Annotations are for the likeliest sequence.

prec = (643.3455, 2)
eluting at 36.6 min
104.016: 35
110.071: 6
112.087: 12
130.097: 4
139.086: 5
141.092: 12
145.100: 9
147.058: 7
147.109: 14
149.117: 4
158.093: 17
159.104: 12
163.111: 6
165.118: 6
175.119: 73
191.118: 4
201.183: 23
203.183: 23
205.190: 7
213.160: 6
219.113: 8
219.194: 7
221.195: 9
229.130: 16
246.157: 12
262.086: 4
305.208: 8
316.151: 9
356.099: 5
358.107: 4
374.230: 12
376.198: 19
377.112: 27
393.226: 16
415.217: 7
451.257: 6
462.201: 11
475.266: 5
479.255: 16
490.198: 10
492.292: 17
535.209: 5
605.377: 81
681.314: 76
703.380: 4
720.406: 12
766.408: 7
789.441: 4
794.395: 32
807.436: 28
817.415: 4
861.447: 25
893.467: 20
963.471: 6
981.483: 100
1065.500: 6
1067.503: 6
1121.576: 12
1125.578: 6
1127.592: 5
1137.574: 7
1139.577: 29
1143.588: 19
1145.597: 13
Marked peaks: 112.087 Imm-R-NH3 | 158.093 y1-NH3 | 175.119 y1 | 191.118 internal-FA-CO | 213.160 internal-IV | 219.113 internal-FA | 229.130 y2-NH3 | 246.157 y2 | 316.151 internal-SDI | 376.198 y3-NH3 | 393.226 y3 | 415.217 internal-SDIV | 451.257 a1 | 475.266 y4-NH3 | 479.255 b1 | 492.292 y4 | 605.377 y5 | 681.314 b3 | 703.380 y6-NH3 | 720.406 y6 | 766.408 a4 | 794.395 b4 | 807.436 y7 | 893.467 b5
Sequence: [+304.2054]-C[+71.0371]SDIVFAR
Confidence: high, 90%
Formula: C49[13C]7H92N15[15N]O16S; Monoisotopic mass: 1284.6803 Da; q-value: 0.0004; Observed mass: 1284.676 Da

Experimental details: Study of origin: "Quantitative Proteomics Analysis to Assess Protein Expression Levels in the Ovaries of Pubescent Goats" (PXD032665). The sample is from Capra hircus. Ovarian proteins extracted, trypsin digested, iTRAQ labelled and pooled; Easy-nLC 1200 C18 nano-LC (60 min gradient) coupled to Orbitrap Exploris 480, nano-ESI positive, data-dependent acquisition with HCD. The sample: strain: Anhui white goat; material: ovary; itraq mix: prepubertal and pubertal ovaries. The sample was digested using trypsin.